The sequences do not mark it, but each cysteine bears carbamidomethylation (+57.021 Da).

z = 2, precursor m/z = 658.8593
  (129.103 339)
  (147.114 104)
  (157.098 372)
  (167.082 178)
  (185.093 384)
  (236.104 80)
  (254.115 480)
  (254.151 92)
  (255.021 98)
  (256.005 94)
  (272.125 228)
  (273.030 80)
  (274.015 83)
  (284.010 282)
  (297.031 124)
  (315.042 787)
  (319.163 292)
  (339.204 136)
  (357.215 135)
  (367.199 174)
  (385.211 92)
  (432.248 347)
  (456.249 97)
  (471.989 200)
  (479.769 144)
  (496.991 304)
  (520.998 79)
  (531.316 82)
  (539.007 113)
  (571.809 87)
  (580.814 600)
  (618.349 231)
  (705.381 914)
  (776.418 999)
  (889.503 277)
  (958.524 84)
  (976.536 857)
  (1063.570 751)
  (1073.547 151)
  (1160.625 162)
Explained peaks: 129.10 a2; 147.11 y1; 157.10 b2; 167.08 int. PS-H2O; 185.09 int. PS; 254.12 int. PSS-H2O; 254.15 b3; 272.13 int. PSS; 319.16 y3; 357.22 int. SVLG; 385.21 int. PSSL; 432.25 y4; 456.25 int. PSSLA; 479.77 y10-H2O++; 531.32 y5; 571.81 y12-H2O++; 580.81 y12++; 618.35 y6; 705.38 y7; 776.42 y8; 889.50 y9; 958.52 y10-H2O; 976.54 y10; 1063.57 y11; 1160.63 y12
Match: GVPSSLASSVLGDK
Chance of being right: 99%
Modified residues: none
Matched intensity: 75%
From protein: B-cell differentiation antigen CD72 (CD72, P21854)
Protein positions: 49-62
Protein's organism: Homo sapiens
Precursor neutral mass: 1315.704 Da
Residues whose order the peaks leave open: G1-V2, G12-D13

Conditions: Sample species: Homo sapiens. The fragmentation method was HCD.